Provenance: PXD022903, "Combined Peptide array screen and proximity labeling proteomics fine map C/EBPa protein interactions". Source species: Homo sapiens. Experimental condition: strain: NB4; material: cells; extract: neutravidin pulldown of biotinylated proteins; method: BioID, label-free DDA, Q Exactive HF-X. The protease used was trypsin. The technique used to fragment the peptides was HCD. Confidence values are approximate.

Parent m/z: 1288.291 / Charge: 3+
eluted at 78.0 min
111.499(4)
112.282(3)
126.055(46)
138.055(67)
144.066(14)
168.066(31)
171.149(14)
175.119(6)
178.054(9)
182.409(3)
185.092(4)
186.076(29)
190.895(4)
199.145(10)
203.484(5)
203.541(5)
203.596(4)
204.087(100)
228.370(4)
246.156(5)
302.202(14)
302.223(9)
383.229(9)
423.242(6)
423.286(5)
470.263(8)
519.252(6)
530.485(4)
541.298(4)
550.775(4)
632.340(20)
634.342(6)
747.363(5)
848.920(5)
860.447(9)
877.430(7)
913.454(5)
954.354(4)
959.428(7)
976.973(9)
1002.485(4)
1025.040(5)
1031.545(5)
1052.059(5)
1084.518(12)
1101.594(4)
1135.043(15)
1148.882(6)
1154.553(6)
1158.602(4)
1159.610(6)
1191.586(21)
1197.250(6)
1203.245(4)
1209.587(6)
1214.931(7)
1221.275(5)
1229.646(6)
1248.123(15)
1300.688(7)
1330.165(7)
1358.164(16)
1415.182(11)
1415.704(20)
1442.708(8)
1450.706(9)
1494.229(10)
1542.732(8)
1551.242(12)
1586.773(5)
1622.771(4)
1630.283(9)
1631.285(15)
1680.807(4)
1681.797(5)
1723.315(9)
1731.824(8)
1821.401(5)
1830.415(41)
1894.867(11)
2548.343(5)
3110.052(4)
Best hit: VVTTSANSANGYILTSQGAAGGSHDAAGAAVLDLGSEAR and O-linked sugar of composition HexNAc1 (+203.079 Da), position not fixed by the fragments (90%)
Precursor neutral mass: 3861.851 Da
What each peak is:
ion	m/z
y1	175.119
y2	246.156
y5	519.252
y6	632.340
y7	747.363
y8	860.447
y11	1101.594
y12	1158.602
y13	1229.646
y14	1300.688
y15	1415.704
y18++	848.920
y19++	877.430
y22++	976.973
y24++	1084.518
y25++	1135.043
y26++	1191.586
y27++	1248.123
y29++	1358.164
y30++	1415.182
y31++	1450.706
y32++	1494.229
y33++	1551.242
y34++	1586.773
y35++	1630.283
y36++	1680.807
y37+++	1154.553
b2	199.145
b11	1002.485
y17-NH3	1622.771
y33-NH3++	1542.732
b4-H2O	383.229
b5-H2O	470.263
b6-H2O	541.298
a2	171.149
ox HexNAc fragment	138.055
ox HexNAc fragment	144.066
ox HexNAc-2H2O	168.066
ox HexNAc-H2O	186.076
ox HexNAc	204.087
Y0++	1830.415
y12 isotope	1159.610